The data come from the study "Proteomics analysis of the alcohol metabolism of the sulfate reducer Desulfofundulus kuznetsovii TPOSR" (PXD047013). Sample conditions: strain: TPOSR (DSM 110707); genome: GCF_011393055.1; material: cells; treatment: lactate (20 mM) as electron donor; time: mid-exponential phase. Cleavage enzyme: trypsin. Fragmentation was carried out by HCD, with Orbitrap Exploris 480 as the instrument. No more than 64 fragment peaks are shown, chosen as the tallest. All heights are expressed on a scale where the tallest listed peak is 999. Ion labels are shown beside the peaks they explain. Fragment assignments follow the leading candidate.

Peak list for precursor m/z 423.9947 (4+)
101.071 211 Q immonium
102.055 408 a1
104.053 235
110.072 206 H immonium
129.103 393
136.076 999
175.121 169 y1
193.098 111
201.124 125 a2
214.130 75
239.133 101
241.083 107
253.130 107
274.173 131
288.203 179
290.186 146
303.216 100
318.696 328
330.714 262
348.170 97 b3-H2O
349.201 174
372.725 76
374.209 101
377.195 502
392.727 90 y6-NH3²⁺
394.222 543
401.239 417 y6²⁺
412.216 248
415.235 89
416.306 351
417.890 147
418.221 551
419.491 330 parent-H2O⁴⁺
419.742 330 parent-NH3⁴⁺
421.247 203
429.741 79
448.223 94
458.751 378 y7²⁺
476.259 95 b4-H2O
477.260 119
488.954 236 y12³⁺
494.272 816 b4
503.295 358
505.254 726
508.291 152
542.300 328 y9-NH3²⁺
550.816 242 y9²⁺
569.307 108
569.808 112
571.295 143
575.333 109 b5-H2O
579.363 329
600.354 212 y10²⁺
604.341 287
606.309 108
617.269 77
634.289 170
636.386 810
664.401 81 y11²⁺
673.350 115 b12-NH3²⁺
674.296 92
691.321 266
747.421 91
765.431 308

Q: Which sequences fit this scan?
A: EVHKVLADQTQIRR
Confidence: 99%
Further peaks fit a co-eluting peptide: RGYQEGYLRK (3+, m/z 423.90): b2 (214.130); y2 (303.216); b3 (377.195); b4 (505.254); y4 (579.363); y5 (636.386); b6 (691.321); y6 (765.431)